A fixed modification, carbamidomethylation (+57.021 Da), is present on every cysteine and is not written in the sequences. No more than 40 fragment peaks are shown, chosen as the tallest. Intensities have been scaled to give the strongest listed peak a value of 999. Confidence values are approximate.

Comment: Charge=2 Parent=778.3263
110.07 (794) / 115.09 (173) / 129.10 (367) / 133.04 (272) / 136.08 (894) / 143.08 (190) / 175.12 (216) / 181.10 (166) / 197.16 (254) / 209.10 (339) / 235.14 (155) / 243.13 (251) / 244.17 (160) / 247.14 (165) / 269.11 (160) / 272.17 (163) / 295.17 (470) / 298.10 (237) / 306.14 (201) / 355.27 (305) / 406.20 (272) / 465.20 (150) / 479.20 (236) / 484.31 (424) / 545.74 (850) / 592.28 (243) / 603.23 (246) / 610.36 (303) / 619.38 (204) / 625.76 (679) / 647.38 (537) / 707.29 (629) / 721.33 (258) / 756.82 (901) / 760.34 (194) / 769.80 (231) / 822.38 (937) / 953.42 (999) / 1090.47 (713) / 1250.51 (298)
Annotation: y1 175.12; y4 479.20; y6 721.33; y7 822.38; y8 953.42; y9 1090.47; y9 2+ 545.74; y10 1250.51; y10 2+ 625.76; y11 2+ 707.29; b1 143.08; b2 306.14; b4 603.23; a1 115.09; prec-NH3 2+ 769.80; internal EI 243.13; internal HM 269.11; internal CH 298.10; imm H 110.07; imm C(cam) 133.04; imm Y 136.08
ID: [Carbamyl]-VYCHMTEICGSR, probability 0.85 / other, probability 0.15
Modifications: carbamylation on the N-terminus
Calculated mass: 1554.6378 Da
Precursor mass error: +0.2 ppm
Share of listed intensity explained: 62%
Bond coverage: 8 of 11
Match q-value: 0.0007
Observed mass: 1554.638 Da

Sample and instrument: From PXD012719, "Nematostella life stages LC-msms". Sample species: Nematostella vectensis. The peptides result from digestion with trypsin. Instrument = Q Exactive; fragmentation = HCD.